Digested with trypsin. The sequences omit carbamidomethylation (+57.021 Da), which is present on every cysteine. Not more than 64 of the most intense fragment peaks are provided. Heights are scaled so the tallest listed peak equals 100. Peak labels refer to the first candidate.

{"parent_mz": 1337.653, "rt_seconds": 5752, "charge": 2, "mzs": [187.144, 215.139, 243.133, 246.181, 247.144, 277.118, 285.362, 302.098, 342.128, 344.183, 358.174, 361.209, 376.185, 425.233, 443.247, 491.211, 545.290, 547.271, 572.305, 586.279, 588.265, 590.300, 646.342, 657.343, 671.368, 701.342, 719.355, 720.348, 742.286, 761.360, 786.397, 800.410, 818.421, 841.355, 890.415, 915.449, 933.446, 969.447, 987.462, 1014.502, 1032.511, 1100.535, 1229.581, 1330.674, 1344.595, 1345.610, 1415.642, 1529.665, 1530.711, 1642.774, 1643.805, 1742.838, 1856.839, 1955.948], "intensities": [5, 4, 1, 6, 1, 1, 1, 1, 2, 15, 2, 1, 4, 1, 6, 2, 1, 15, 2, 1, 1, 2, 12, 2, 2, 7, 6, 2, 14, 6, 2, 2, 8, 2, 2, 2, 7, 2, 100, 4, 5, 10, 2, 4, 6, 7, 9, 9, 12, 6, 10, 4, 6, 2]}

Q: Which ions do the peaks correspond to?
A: {"246.181": "y2", "361.209": "y3", "547.271": "y5", "646.342": "y6", "761.360": "y7", "890.415": "y8", "987.462": "y9", "1100.535": "y10", "1229.581": "y11", "1344.595": "y12", "1415.642": "y13", "1529.665": "y14", "1642.774": "y15", "1856.839": "y17", "1955.948": "y18", "215.139": "b2", "344.183": "b3", "443.247": "b4", "719.355": "b6", "818.421": "b7", "933.446": "b8", "1032.511": "b9", "1330.674": "b12", "969.447": "y9-H2O", "425.233": "b4-H2O", "572.305": "b5-H2O", "701.342": "b6-H2O", "800.410": "b7-H2O", "915.449": "b8-H2O", "1014.502": "b9-H2O", "187.144": "a2", "243.133": "int(LE)", "247.144": "int(VF)", "277.118": "int(FE)", "302.098": "int(GED)", "342.128": "int(PED)", "358.174": "int(EVF-H2O)", "376.185": "int(EVF)", "491.211": "int(FEVD)"}

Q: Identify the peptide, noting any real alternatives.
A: TLEVFEVDVLNADEIPEDVGEDVK (99%)

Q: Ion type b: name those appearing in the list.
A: b2, b3, b4, b6, b7, b8, b9 and b12.

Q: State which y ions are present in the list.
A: y2, y3, y5, y6, y7, y8, y9, y10, y11, y12, y13, y14, y15, y17 and y18.

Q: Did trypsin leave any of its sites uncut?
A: The peptide contains none.